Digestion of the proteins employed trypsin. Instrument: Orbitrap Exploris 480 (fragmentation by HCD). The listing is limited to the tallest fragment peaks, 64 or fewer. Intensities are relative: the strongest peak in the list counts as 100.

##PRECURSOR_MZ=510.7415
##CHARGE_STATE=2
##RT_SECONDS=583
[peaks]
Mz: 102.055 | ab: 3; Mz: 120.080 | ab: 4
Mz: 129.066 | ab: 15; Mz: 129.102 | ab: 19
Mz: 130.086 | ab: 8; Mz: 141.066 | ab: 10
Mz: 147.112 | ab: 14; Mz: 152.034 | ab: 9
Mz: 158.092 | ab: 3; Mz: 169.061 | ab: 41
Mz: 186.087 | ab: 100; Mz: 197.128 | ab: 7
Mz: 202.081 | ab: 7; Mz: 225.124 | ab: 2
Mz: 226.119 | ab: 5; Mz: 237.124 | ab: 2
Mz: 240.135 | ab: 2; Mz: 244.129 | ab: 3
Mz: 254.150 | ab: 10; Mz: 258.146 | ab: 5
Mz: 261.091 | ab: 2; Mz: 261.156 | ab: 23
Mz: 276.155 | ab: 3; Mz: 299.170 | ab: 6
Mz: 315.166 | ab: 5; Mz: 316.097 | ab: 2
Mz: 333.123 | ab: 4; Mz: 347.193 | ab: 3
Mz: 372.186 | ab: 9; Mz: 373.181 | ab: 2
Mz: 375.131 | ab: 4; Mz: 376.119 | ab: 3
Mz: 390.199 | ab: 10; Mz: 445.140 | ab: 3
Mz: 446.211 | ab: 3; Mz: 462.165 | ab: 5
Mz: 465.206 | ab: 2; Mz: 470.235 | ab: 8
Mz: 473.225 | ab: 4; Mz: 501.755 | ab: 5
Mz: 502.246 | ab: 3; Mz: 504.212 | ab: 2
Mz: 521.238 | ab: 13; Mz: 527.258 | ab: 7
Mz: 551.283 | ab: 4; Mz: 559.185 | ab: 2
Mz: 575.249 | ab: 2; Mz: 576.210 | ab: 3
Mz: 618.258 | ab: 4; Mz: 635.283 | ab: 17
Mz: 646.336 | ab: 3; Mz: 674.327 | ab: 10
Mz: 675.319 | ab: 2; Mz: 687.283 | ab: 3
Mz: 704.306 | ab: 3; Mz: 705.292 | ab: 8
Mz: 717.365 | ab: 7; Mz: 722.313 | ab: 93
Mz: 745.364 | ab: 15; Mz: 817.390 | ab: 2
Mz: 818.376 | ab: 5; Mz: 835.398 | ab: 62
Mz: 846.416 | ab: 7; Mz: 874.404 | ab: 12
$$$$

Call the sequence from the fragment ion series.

Converting the precursor at m/z 510.7415 (2+) to neutral mass gives 1019.468 Da.

y ladder from the C-terminus, baseline water + proton = 19.018:
y1 147.112: +128.094 = K
y2 261.156: +114.044 = N
y3 390.199: +129.043 = E
y4 521.238: +131.039 = M
y5 635.283: +114.045 = N
y6 722.313: +87.030 = S
y7 835.398: +113.085 = L/I
Taking the last y ion from MH+ leaves 185.08 = possibly A + N, or G + Q

Reading from the N-terminal end, the b series starts at a proton (1.007):
b2 186.087: +185.080 = possibly A + N, or G + Q
b3 299.170: +113.083 = L/I

What the steps support is <185.080>LSNMENK; they leave the rest open. L is written for L/I.

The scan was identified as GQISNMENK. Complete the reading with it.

185.080 Da is GQ, whose residues add up to 185.080.
Total: 1019.471 Da calculated, 1019.468 Da from the precursor.

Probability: 99%
Explained peaks:
ion	m/z
imm. E	102.055
y1-H2O	129.102
y1-NH3	130.086
y1	147.112
a2	158.092
b2-NH3	169.061
b2	186.087
internal SN	202.081
y2-NH3	244.129
internal ME	261.091
y2	261.156
b3	299.170
internal ISN	315.166
internal SNM	333.123
y3-H2O	372.186
internal NME	375.131
y3	390.199
internal SNME	462.165
y8-H2O²⁺	473.225
y4-NH3	504.212
y4	521.238
y5-NH3	618.258
y5	635.283
y6-H2O	704.306
y6-NH3	705.292
y6	722.313
y7-H2O	817.390
y7-NH3	818.376
y7	835.398
Probably mixed in: RTPDGFAEK (2+, m/z 510.76): y2 276.155, y3 347.193, b4 470.235, b5 527.258, y5 551.283, b6 674.327, b7 745.364, b8 874.404